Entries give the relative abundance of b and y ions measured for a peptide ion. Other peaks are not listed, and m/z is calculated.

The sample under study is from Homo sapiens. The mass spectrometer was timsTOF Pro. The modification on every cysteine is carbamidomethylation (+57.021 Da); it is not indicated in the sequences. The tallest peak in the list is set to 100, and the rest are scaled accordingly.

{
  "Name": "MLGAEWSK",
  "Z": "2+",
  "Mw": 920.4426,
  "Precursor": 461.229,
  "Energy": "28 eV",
  "peak_list": [[790.4094, 54, "y7"], [677.3253, 100, "y6"], [620.3038, 53, "y5"], [549.2667, 50, "y4"], [502.2330, 32, "b5"], [420.2242, 61, "y3"], [234.1448, 41, "y2"]]
}

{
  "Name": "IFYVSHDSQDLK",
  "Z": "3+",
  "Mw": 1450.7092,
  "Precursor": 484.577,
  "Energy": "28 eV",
  "peak_list": [[1028.5007, 53, "y9"], [929.4323, 39, "y8"], [842.4003, 83, "y7"], [705.3414, 81, "y6"], [669.8199, 74, "y11^2+"], [590.3144, 60, "y5"], [514.7540, 100, "y9^2+"], [465.2198, 72, "y8^2+"], [421.7038, 95, "y7^2+"], [260.1969, 73, "y2"]]
}

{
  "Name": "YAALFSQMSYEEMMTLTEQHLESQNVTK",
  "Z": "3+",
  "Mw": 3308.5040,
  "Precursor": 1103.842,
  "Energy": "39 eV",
  "peak_list": [[1526.7809, 29, "y13"], [1446.1484, 48, "y24^2+"], [1372.6143, 52, "y23^2+"], [1329.0983, 73, "y22^2+"], [1312.6492, 40, "y11"], [1265.0690, 7, "y21^2+"], [1199.5487, 53, "y20^2+"], [1183.6066, 15, "y10"], [1156.0327, 41, "y19^2+"], [1074.5010, 60, "y18^2+"], [1055.5480, 16, "y9"], [1009.9797, 100, "y17^2+"], [999.4604, 39, "b9"], [945.4584, 56, "y16^2+"], [918.4891, 26, "y8"], [912.4284, 54, "b8"], [781.3879, 67, "b7"], [763.8941, 49, "y13^2+"], [707.3521, 29, "y12^2+"], [676.3624, 44, "y6"], [656.8282, 90, "y11^2+"], [653.3293, 65, "b6"], [566.2973, 58, "b5"], [461.2718, 29, "y4"], [419.2289, 54, "b4"], [347.2289, 60, "y3"], [306.1448, 93, "b3"], [235.1077, 31, "b2"]]
}

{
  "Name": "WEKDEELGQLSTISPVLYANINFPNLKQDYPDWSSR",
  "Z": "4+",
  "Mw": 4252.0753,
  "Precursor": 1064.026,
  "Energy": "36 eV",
  "peak_list": [[1362.6744, 52, "y23^2+"], [1319.1584, 43, "y22^2+"], [1221.0979, 37, "y20^2+"], [1164.5558, 64, "y19^2+"], [1115.5004, 40, "b9"], [933.9421, 57, "y15^2+"], [930.4203, 16, "b7"], [910.4053, 41, "y7"], [906.9543, 53, "b16^2+"], [876.9207, 63, "y14^2+"], [817.3363, 46, "b6"], [808.8937, 100, "b14^2+"], [803.3864, 39, "y13^2+"], [765.3777, 96, "b13^2+"], [747.3420, 18, "y6"], [708.8357, 73, "b12^2+"], [658.3119, 45, "b11^2+"], [614.7958, 73, "b10^2+"], [559.2511, 96, "b4"], [558.2538, 56, "b9^2+"], [535.2623, 50, "y4"], [513.2198, 26, "y8^2+"], [455.7063, 45, "y7^2+"], [268.1348, 6, "y4^2+"]]
}

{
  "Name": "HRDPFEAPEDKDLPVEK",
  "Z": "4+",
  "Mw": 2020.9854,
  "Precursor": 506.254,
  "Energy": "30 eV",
  "peak_list": [[1194.5175, 39, "b10"], [943.5095, 62, "y8"], [853.3951, 44, "b7"], [828.4825, 46, "y7"], [782.3580, 16, "b6"], [775.8654, 67, "b13^2+"], [719.3233, 67, "b12^2+"], [700.3876, 28, "y6"], [685.3459, 45, "y12^2+"], [653.3154, 43, "b5"], [597.7623, 48, "b10^2+"], [585.3607, 67, "y5"], [585.3061, 58, "y10^2+"], [540.2489, 54, "b9^2+"], [506.2470, 25, "b4"], [475.7276, 57, "b8^2+"], [472.2766, 54, "y4"], [427.2012, 52, "b7^2+"], [409.1942, 50, "b3"], [391.6826, 100, "b6^2+"], [375.2238, 48, "y3"], [327.1613, 39, "b5^2+"], [294.1673, 78, "b2"], [276.1554, 49, "y2"], [236.6419, 64, "y4^2+"]]
}

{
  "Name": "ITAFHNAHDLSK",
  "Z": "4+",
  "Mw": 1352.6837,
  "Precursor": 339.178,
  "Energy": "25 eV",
  "peak_list": [[784.3948, 56, "y7"], [670.3519, 100, "y6"], [599.3148, 82, "y5"], [462.2558, 54, "y4"], [461.2305, 83, "y8^2+"]]
}

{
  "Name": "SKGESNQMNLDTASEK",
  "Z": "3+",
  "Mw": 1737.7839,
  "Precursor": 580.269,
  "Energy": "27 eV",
  "peak_list": [[1008.4666, 57, "y9"], [976.4153, 50, "b9"], [877.4261, 100, "y8"], [862.3723, 8, "b8"], [763.3832, 11, "y7"], [732.3252, 56, "b14^2+"], [731.3318, 81, "b7"], [653.2906, 48, "b12^2+"], [650.2991, 55, "y6"], [603.2733, 42, "b6"], [545.2533, 84, "b10^2+"], [535.2722, 39, "y5"], [504.7370, 100, "y9^2+"], [489.2303, 75, "b5"], [434.2245, 63, "y4"], [382.1953, 97, "y7^2+"], [363.1874, 72, "y3"]]
}

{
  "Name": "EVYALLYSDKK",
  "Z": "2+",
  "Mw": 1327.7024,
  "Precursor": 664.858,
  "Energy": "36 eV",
  "peak_list": [[1100.5986, 83, "y9"], [937.5353, 66, "y8"], [866.4982, 65, "y7"], [753.4141, 87, "y6"], [640.3301, 88, "y5"], [576.3028, 83, "b5"], [477.2667, 56, "y4"], [463.2187, 23, "b4"], [392.1816, 79, "b3"], [390.2347, 100, "y3"], [275.2078, 59, "y2"], [229.1183, 61, "b2"]]
}

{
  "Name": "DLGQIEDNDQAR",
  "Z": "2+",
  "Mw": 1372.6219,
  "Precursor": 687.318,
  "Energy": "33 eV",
  "peak_list": [[1199.5175, 26, "b11"], [1145.5182, 47, "y10"], [1128.4803, 32, "b10"], [1088.4967, 44, "y9"], [960.4381, 55, "y8"], [885.3948, 49, "b8"], [847.3541, 100, "y7"], [718.3115, 84, "y6"], [656.3250, 44, "b6"], [603.2845, 55, "y5"], [527.2824, 32, "b5"], [489.2416, 50, "y4"], [414.1983, 68, "b4"], [374.2146, 65, "y3"], [286.1397, 70, "b3"]]
}

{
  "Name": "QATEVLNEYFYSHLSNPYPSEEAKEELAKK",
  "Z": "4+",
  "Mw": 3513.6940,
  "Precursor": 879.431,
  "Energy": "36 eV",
  "peak_list": [[1358.7162, 82, "y12"], [1079.0448, 56, "y19^2+"], [1045.5887, 40, "y9"], [966.9993, 40, "y17^2+"], [910.4573, 70, "y16^2+"], [885.4312, 27, "b8"], [845.5091, 57, "y7"], [761.3934, 50, "y13^2+"], [717.4141, 39, "y6"], [679.8618, 100, "y12^2+"], [642.3457, 40, "b6"], [588.3715, 43, "y5"], [529.2617, 90, "b5"], [430.1932, 89, "b4"]]
}

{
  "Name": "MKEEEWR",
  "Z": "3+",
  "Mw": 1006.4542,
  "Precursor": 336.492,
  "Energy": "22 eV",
  "peak_list": [[748.3260, 53, "y5"], [619.2834, 42, "y4"], [490.2408, 60, "y3"], [438.7141, 100, "y6^2+"], [361.1983, 64, "y2"]]
}

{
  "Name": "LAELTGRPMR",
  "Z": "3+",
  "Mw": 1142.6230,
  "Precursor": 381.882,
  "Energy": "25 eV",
  "peak_list": [[830.4665, 29, "y7"], [717.3824, 32, "y6"], [616.3348, 18, "y5"], [559.3133, 32, "y4"], [515.7767, 100, "y9^2+"], [485.2629, 41, "b9^2+"], [480.2582, 67, "y8^2+"], [427.2551, 70, "b4"], [415.7369, 23, "y7^2+"], [403.2122, 41, "y3"], [359.1949, 23, "y6^2+"], [306.1594, 37, "y2"]]
}

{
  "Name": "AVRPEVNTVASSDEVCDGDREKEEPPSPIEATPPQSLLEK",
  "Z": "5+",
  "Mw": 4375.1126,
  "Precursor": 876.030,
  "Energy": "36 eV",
  "peak_list": [[1079.4951, 41, "b20^2+"], [966.5367, 76, "b9"], [911.5197, 52, "y8"], [867.4683, 42, "b8"], [814.4669, 98, "y7"], [766.4206, 49, "b7"], [652.3777, 47, "b6"], [519.2905, 97, "b10^2+"], [502.3235, 22, "y4"], [483.7720, 70, "b9^2+"], [456.2635, 60, "y8^2+"], [434.2378, 100, "b8^2+"]]
}

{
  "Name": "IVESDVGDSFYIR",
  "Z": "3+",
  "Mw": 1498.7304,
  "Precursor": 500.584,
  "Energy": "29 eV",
  "peak_list": [[1158.5426, 5, "y10"], [1049.4786, 25, "b10"], [956.4836, 29, "y8"], [857.4152, 100, "y7"], [800.3937, 29, "y6"], [685.3668, 54, "y5"], [643.3297, 24, "b6"], [598.3348, 50, "y4"], [544.2613, 66, "b5"], [451.2664, 52, "y3"], [429.2344, 63, "b4"], [342.2024, 55, "b3"]]
}